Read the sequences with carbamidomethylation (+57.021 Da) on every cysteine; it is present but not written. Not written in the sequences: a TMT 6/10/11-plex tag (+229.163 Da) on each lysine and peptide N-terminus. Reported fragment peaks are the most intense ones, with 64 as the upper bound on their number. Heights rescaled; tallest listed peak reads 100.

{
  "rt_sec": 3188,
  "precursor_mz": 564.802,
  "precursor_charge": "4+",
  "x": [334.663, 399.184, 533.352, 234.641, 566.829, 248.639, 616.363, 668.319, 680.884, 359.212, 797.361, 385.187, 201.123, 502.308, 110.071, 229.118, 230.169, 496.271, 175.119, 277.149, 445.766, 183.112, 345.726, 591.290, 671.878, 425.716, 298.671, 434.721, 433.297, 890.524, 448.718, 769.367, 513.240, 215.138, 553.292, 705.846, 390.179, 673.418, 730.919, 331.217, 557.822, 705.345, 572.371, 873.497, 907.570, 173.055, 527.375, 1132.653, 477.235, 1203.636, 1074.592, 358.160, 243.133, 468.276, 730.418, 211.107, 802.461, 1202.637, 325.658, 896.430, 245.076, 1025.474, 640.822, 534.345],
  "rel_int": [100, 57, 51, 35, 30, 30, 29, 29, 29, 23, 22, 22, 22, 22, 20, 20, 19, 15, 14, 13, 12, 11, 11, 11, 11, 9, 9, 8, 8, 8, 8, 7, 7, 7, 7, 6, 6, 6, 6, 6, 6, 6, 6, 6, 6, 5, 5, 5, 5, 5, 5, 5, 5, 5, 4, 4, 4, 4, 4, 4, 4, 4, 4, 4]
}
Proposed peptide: EHGDEVEVELAETGKR
Confidence: 99%
Close rivals: none
PTMs: only the fixed ones | Monoisotopic mass: 2255.1799 Da | Neutral mass: 2255.179 Da | Order not fixed by the main ion series: A11-E12, T13-K15
Marked peaks: 334.663 b4++; 399.184 b5++; 566.829 y8++; 248.639 b2++; 616.363 y9++; 668.319 b4; 680.884 y10++; 359.212 b1; 797.361 b5; 201.123 internal EV-CO; 502.308 y7++; 110.071 immonium H; 229.118 internal EV; 230.169 intact tag; 496.271 b2; 175.119 y1; 277.149 b3++; 445.766 y6++; 345.726 y4++; 671.878 y10-H2O++; 890.524 y6; 448.718 b6++; 769.367 a5; 513.240 b7++; 215.138 internal EL-CO; 553.292 b3; 390.179 b5-H2O++; 673.418 y4-NH3; 730.919 y11++ M+1; 331.217 a1; 557.822 y8-H2O++; 572.371 y3-NH3; 873.497 y6-NH3; 173.055 internal GD; 1132.653 y8; 358.160 internal EVE; 243.133 internal EL; 468.276 a2; 730.418 y11++; 211.107 internal EV-H2O; 802.461 y5-NH3; 325.658 b4-H2O++; 896.430 b6; 245.076 internal DE; 1025.474 b7

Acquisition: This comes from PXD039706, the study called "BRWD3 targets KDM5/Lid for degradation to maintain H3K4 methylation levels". Sample: Drosophila melanogaster. Conditions of this sample: material: embryos; time: 18-24 h after egg laying; extract: anti-HA immunoprecipitation; mixed conditions: BRWD3-HA IP and Oregon-R control IP, 3 replicates each. Protease used: trypsin. Spectra were acquired by HCD fragmentation; the instrument was Orbitrap Fusion.